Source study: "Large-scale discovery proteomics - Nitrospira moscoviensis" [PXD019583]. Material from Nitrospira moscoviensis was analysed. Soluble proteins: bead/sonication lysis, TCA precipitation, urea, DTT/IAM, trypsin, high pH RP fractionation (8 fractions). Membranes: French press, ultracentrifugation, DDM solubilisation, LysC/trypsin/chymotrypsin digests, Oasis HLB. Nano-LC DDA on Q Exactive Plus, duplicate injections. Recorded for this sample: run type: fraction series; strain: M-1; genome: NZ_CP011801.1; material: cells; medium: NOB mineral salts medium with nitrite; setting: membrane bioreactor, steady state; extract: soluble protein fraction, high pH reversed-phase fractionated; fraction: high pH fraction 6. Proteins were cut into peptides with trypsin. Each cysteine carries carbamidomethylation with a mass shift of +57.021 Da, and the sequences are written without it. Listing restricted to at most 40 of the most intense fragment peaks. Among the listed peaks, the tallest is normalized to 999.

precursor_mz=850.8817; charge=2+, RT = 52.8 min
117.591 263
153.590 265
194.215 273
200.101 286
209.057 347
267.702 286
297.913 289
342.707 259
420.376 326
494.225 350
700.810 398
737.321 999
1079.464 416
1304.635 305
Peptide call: AAGTPSHNLDGWMMGR
Confidence: 0.90
Close rivals: none close
Elemental formula: C71H109N23O22S2 | Theoretical neutral mass: 1699.7559 Da | Share of listed intensity explained: 48% | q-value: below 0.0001 | Protein's organism: Nitrospira moscoviensis
Peaks accounted for: b_3 at 200.101; y_4 at 494.225; y_12²⁺ at 700.810; y_6 at 737.321; y_9 at 1079.464